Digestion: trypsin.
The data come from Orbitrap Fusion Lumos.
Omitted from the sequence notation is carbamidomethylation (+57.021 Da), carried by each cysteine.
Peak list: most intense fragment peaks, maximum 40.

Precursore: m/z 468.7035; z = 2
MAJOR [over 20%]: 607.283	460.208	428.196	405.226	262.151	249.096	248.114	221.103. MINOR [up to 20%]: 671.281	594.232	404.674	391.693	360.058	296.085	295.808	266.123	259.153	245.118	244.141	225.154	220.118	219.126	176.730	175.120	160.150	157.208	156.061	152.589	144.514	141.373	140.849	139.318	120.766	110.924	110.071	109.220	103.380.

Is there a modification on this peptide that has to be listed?
Yes. Modification list: oxidation on M4.

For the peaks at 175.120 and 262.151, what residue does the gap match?
The observed gap, 87.031, agrees with the residue mass of serine (S), 87.032.

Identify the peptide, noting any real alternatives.
QHFM[Oxidation]DSR
Conf.: good, 95%

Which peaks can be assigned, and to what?
110.071,imm H
175.120,y1
244.141,y2-H2O
248.114,b2-H2O
249.096,b2-NH3
262.151,y2
266.123,b2
404.674,y6++
607.283,y5-CH4SO
671.281,y5

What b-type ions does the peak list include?
b2.